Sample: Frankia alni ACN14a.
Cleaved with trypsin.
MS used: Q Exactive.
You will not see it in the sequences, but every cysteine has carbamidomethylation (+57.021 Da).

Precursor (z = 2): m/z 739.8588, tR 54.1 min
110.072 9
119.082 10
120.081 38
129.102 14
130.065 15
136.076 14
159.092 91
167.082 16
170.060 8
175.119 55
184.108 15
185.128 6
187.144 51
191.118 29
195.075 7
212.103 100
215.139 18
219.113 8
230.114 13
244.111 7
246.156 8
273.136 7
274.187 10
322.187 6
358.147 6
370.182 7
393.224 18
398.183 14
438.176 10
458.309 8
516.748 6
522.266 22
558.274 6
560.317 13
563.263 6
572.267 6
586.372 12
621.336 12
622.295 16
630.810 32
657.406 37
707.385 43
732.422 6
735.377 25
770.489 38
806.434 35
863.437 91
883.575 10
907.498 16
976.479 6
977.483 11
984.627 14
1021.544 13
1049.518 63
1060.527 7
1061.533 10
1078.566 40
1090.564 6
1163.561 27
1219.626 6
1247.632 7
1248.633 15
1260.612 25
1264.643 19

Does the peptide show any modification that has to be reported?
Nope.

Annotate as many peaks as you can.
175.119	y1 +R
322.187	y2 +F
393.224	y3 +A
522.266	y4 +E
621.336	y5 +V
735.377	y6 +N
863.437	y8 +GA
1049.518	y9 +W
1163.561	y10 +N
1260.612	y11 +P
630.810	y11^2+
219.113	b2 +AF
516.748	y9-17^2+
622.295	y11-17^2+
191.118	a2
184.108	PN-28 internal
212.103	PN internal
398.183	PNW internal
120.081	immonium F
159.092	immonium W

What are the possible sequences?
AFPNWGANVEAFR [90%]
Further peaks fit a co-eluting peptide: TLWGNTVFTNVAR, charge 2, m/z 739.89; its peaks: b2 215.139, y2 246.156, y5 560.317, y6 707.385, y8 907.498, y9 1021.544, y10 1078.566, y11 1264.643